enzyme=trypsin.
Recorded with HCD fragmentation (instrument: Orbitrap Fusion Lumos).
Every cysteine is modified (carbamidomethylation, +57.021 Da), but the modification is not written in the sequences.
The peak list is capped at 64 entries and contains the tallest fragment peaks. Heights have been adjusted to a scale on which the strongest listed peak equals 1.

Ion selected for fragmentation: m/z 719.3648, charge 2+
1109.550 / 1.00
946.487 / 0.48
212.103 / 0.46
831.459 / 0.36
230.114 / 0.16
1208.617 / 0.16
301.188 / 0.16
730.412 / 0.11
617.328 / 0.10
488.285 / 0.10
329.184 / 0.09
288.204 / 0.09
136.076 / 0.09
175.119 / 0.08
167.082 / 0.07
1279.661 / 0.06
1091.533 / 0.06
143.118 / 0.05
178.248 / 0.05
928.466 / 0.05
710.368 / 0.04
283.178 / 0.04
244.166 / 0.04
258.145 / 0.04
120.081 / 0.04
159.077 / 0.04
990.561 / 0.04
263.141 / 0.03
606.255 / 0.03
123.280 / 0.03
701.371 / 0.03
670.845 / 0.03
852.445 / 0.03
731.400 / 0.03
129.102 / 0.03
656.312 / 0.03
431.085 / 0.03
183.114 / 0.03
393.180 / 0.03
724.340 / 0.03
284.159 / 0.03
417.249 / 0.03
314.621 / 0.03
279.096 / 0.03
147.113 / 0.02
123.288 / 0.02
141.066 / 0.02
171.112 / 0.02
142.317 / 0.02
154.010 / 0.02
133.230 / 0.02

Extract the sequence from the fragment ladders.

The precursor sits at m/z 719.3648 with charge 2+, so the neutral mass is 1436.715 Da.

y fragments, read from the C-terminus, starting with one water and one proton (19.018):
y1 175.119: +156.101 = R
y2 288.204: +113.085 = L/I
y3 417.249: +129.045 = E
y4 488.285: +71.036 = A
y5 617.328: +129.043 = E
y6 730.412: +113.084 = L/I
y7 831.459: +101.047 = T
y8 946.487: +115.028 = D
y9 1109.550: +163.063 = Y
y10 1208.617: +99.067 = V
y11 1279.661: +71.044 = A
Difference between MH+ and the last y ion: 158.06 = a mass that would fit A + S, or G + T

b series (read from the N-terminus; start 1.007, a proton):
b2 159.077: +158.070 = a mass that would fit A + S, or G + T
b3 230.114: +71.037 = A
b4 329.184: +99.070 = V

Reading, N- to C-terminus: <gap 158.070>AVYDTLEAELR (unresolved stretches are given as masses). Read L as L or I.

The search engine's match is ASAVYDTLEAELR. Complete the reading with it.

- AS: calculated 158.069, observed 158.070
Total: 1436.715 Da calculated, 1436.715 Da from the precursor.

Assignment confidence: very strong
Peak annotations: {"1109.550": "y9", "946.487": "y8", "212.103": "b3-H2O", "831.459": "y7", "230.114": "b3", "1208.617": "y10", "301.188": "a4", "730.412": "y6", "617.328": "y5", "488.285": "y4", "329.184": "b4", "288.204": "y2", "136.076": "immonium Y", "175.119": "y1", "1279.661": "y11", "1091.533": "y9-H2O", "143.118": "int AV-CO", "710.368": "parent-H2O(2+)", "258.145": "int SAV", "159.077": "b2", "263.141": "int VY", "417.249": "y3", "279.096": "int YD", "141.066": "b2-H2O", "171.112": "int AV"}